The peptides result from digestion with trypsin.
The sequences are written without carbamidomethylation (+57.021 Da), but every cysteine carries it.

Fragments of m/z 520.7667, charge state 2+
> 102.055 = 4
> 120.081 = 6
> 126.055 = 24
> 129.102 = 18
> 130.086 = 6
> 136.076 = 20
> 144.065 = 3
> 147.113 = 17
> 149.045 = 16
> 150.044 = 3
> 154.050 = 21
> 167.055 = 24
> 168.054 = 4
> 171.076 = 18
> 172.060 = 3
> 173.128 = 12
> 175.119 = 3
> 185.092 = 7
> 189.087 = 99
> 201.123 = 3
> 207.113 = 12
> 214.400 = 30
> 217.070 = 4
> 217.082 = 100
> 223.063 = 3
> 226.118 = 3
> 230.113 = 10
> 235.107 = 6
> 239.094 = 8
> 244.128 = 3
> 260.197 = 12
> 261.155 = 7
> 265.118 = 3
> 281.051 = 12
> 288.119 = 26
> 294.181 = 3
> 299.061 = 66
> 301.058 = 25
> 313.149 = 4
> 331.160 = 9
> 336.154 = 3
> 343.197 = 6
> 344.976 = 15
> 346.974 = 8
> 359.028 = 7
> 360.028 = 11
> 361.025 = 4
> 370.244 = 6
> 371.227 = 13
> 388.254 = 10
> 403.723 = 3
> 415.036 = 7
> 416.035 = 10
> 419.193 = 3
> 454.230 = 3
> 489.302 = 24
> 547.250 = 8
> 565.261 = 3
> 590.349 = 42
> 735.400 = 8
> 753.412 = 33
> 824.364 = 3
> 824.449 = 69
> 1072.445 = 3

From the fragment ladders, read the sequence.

The precursor's neutral mass is 1039.519 Da, given m/z 520.7667 and charge 2+.

The y series goes from the C-terminus, and its starting value is water plus a proton (19.018):
y1 147.113: +128.095 = K
y2 260.197: +113.084 = L/I
y3 388.254: +128.057 = Q
y4 489.302: +101.048 = T
y5 590.349: +101.047 = T
y6 753.412: +163.063 = Y
y7 824.449: +71.037 = A
From the final y ion to the whole peptide (MH+): 216.08 = a gap that could be D + T, or E + S

From a start of one proton (1.007), the b ions read from the N-terminal end:
b2 217.082: +216.075 = a gap that could be D + T, or E + S
b3 288.119: +71.037 = A

Result: [216.075]AYTTQLK, incomplete where a mass is shown. Leu and Ile weigh the same, so both are written L.

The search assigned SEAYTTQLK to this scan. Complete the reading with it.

- SE: calculated 216.075, observed 216.075
Total: 1039.519 Da calculated, 1039.519 Da from the precursor.

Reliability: 99%
Marked peaks:
147.11	y1
260.20	y2
388.25	y3
489.30	y4
590.35	y5
753.41	y6
824.45	y7
217.08	b2
288.12	b3
129.10	y1-H2O
130.09	y1-NH3
370.24	y3-H2O
371.23	y3-NH3
735.40	y6-H2O
403.72	y7-H2O 2+
189.09	a2
207.11	internal AY-CO
230.11	internal TQ
235.11	internal AY
265.12	internal YT
313.15	internal TTQ-H2O
331.16	internal TTQ
336.15	internal AYT
343.20	internal TQL
102.06	immonium E
136.08	immonium Y